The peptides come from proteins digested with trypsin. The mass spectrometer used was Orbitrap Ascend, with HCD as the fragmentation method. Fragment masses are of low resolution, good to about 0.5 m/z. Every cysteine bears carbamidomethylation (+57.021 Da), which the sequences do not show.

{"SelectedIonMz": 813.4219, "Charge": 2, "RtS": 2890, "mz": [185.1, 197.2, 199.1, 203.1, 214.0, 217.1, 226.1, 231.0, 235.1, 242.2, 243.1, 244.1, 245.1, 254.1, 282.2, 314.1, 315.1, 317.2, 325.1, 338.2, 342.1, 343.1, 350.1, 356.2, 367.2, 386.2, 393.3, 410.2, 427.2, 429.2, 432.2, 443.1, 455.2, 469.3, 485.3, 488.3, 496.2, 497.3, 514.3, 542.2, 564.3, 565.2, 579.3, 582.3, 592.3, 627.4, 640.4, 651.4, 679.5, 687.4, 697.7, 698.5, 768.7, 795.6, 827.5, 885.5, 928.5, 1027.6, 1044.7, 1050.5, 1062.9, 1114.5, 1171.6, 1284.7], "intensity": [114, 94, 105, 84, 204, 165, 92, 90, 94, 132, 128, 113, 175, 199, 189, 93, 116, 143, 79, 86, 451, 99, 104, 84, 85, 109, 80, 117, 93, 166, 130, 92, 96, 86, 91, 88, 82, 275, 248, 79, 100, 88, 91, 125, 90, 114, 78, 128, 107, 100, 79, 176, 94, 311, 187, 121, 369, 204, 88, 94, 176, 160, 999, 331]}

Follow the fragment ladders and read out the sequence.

Neutral mass 1624.829 Da (precursor m/z 813.4219, 2+).

y-ion series, C-terminus onward, starting at 19.018 (water plus a proton):
y(n) 315.1: +296.1 = an unread stretch
y(n) 386.2: +71.1 = A
y(n) 514.3: +128.1 = K/Q
y(n) 627.4: +113.1 = L/I
y(n) 827.5: +200.1 = a gap that could be A + E, or L/I + S, or T + V
y(n) 928.5: +101.0 = T
y(n) 1027.6: +99.1 = V
y(n) 1114.5: +86.9 = S
y(n) 1171.6: +57.1 = G
y(n) 1284.7: +113.1 = L/I
The last y ion falls 341.1 short of MH+, which corresponds to an unread stretch

b ladder from the N-terminus, baseline proton = 1.007:
b2 214.0: +213.0 = a gap that could be G + R, or N + V
b3 342.1: +128.1 = K/Q
b4 455.2: +113.1 = L/I

These singly charged ions give only part of the sequence: <213.0>(K/Q)LGSVT<200.1>L(K/Q)A<296.1>. Any L could be I.

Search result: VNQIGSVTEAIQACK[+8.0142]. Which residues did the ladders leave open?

213.0 Da is VN, whose residues add up to 213.111.
200.1 Da is EA, whose residues add up to 200.080.
296.1 Da is C[+57.0215]K[+8.0142], whose residues add up to 296.140.
Calculated mass 1624.833 Da; observed 1624.829 Da.

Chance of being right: 99%
Assignments: 315.1 y2; 386.2 y3; 514.3 y4; 627.4 y5; 827.5 y7; 928.5 y8; 1027.6 y9; 1114.5 y10; 1171.6 y11; 1284.7 y12; 214.0 b2; 342.1 b3; 455.2 b4; 496.2 y4-H2O; 497.3 y4-NH3; 697.7 y13-H2O++; 197.2 b2-NH3; 325.1 b3-NH3; 582.3 b6-NH3; 314.1 a3; 698.5 y6 or b7